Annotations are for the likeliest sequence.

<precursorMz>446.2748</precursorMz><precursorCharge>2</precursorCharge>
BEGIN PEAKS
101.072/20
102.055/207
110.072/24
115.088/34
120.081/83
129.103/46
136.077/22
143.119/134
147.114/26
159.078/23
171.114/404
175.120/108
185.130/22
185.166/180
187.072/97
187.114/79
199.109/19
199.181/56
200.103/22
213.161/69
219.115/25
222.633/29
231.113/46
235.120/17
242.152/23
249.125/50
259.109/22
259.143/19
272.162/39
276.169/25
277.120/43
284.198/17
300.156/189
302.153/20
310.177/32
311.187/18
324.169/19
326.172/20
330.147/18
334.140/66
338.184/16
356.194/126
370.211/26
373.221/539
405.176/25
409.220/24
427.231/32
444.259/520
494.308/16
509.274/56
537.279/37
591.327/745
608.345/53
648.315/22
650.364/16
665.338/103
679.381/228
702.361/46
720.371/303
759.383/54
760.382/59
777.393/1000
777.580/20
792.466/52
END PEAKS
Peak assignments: y1 147.114 | y2 310.177 | y4 509.274 | y5 608.345 | y6 679.381 | y7 792.466 | b2 213.161 | b3 284.198 | y1-H2O 129.103 | a2 185.166 | immonium Q 101.072 | immonium Y 136.077
Peptide call: VLAVAQYK (90%)
Modified residues: none
Molecular formula: C42H70N10O11
Monoisotopic mass: 890.5226 Da
Mass error: +14.0 ppm
Matched intensity: 12%
Bond coverage: 6 of 7
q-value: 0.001
Order taken from the database: A5-Q6

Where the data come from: The sample was obtained from Acididesulfobacillus acetoxydans. Conditions of this sample: strain: DSM 29876; material: cells; medium: anoxic basal medium with glycerol and yeast extract; time: mid-exponential phase; treatment: nitrate as electron acceptor (20 mM nitrate). The proteins had been digested by trypsin. Acquired on Orbitrap Exploris 480 with HCD.